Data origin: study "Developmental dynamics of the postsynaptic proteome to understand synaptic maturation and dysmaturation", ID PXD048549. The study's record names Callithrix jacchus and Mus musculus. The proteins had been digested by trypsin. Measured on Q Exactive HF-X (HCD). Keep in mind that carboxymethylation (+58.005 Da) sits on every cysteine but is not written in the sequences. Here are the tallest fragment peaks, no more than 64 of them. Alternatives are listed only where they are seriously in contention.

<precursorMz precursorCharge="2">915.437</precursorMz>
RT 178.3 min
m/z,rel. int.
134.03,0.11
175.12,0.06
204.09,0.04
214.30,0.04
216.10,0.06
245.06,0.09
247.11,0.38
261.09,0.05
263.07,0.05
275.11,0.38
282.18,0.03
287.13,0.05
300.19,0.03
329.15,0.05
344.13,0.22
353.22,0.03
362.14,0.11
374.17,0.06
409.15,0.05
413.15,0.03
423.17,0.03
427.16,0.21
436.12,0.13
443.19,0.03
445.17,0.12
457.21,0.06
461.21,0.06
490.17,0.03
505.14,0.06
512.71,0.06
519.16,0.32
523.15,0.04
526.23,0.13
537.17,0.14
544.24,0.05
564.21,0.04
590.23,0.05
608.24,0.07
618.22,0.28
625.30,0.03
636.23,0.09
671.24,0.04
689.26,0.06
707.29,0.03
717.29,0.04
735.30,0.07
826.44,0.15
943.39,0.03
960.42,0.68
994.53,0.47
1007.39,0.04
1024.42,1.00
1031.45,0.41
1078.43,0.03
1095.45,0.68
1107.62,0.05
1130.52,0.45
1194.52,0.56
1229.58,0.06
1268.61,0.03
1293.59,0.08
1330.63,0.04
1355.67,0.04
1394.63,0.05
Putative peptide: SQASTSCLPAPPAESVAR (confidence 0.90)
Matched intensity: 12%; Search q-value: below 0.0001; Source protein: Amyloid beta protein binding family B member 1 (APBB1, A0A5K1VML3); Location: 703-720; Measured neutral mass: 1828.859 Da; Residues whose order the peaks leave open: S1-Q2, P9-A10, P11-A17
What each peak is: 175.12 (y1), 216.10 (b2), 287.13 (b3), 374.17 (b4), 457.21 (b5-18), 544.24 (b6-18), 826.44 (y8), 994.53 (y10), 1107.62 (y11), 1268.61 (y12), 1355.67 (y13)
Apparently also in the isolation window: CICTVVAPQQTM[Oxidation]CSR/2 at m/z 915.39, with 275.11 (b2), 423.17 (y3), 436.12 (b3), 537.17 (b4), 636.23 (b5), 671.24 (y5), 735.30 (b6), 1024.42 (y8), 1031.45 (b9), 1095.45 (y9), 1194.52 (y10), 1293.59 (y11)